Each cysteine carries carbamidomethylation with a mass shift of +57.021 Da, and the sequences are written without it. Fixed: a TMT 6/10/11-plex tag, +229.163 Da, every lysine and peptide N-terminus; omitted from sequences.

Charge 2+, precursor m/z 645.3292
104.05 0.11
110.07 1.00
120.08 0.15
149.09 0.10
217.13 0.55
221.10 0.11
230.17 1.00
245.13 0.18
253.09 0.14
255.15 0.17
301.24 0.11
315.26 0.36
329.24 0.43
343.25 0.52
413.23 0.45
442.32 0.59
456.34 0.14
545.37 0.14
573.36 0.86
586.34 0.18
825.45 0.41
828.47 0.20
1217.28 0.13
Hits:
#1 VIMHDPFAM: 99%
Elemental formula: C56[13C]4H93N12[15N]O14S2
Monoisotopic mass: 1288.6511 Da
Precursor error: -5.6 ppm
Cleavages seen: 5 of 8
Stretches of unproven order: H4-D5, P6-F7, A8-M9
Peak labels: [(104.05, "immonium M"), (110.07, "immonium H"), (120.08, "immonium F"), (217.13, "int PF-CO"), (221.10, "y2"), (230.17, "cleaved tag"), (245.13, "int PF"), (253.09, "int HD"), (301.24, "a1"), (329.24, "b1"), (413.23, "b5++"), (442.32, "b2"), (545.37, "a3"), (573.36, "b3"), (825.45, "b5")]

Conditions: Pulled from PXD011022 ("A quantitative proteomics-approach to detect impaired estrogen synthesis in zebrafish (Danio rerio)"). Organism: Danio rerio. Sample details: material: liver; time: 21 days exposure. Protein cleavage by trypsin. What were the spectra measured on? Q Exactive.